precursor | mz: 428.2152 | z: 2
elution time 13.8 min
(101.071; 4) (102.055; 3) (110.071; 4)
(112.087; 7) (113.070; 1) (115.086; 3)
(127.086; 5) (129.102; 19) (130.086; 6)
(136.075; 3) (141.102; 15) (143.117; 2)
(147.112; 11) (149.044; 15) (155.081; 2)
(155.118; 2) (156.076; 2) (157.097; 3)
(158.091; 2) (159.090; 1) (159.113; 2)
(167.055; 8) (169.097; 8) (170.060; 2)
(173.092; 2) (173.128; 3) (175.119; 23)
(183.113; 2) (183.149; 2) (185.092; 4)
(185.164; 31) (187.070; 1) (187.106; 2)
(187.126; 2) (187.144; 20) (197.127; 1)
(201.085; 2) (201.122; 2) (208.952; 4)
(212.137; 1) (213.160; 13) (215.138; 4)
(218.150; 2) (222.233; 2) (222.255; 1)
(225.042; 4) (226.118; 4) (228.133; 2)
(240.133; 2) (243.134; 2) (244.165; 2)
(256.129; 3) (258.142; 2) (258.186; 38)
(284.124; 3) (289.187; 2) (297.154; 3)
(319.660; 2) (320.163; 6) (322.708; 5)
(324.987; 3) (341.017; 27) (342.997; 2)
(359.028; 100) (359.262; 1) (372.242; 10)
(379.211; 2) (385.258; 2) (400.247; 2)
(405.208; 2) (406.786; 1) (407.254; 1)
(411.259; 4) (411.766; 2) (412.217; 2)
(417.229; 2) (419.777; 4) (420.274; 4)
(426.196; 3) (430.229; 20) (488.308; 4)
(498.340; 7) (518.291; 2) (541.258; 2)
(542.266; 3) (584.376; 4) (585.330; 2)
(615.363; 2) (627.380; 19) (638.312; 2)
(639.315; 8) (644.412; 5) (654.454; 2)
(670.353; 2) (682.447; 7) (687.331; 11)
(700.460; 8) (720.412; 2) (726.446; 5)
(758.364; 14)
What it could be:
* PAGAEPGEK, 99%
Modifications: none
Theoretical neutral mass: 854.4134 Da
Intensity explained: 19%
Cleavages seen: 6 of 8
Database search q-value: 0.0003
Protein: Jupiter microtubule associated homolog 2 (JPT2, Q9H910)
Residues: 134-142
Measured neutral mass: 854.416 Da
Order not shown by the fragments: P6-E8
Fragment ions:
| m/z | ion |
|---|---|
| 430.229 | y4 |
| 129.102 | y1-H2O |
| 141.102 | a2 |
| 758.364 | y8 |
| 687.331 | y7 |
| 147.112 | y1 |
| 169.097 | b2 |
| 130.086 | y1-NH3 |
| 226.118 | b3 |
| 102.055 | E immonium |
| 426.196 | b5 |
| 297.154 | b4 |
| 541.258 | y5-H2O |
| 258.142 | y2-H2O |
| 412.217 | y4-H2O |

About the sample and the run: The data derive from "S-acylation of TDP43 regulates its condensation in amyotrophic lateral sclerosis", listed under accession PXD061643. The specimen is from Homo sapiens. Sample conditions: strain: SH-SY5Y; material: cells; genotype: TurboID-TDP43 C244A mutant; extract: streptavidin pull-down. Digestion was done with trypsin. These are HCD spectra acquired on Q Exactive.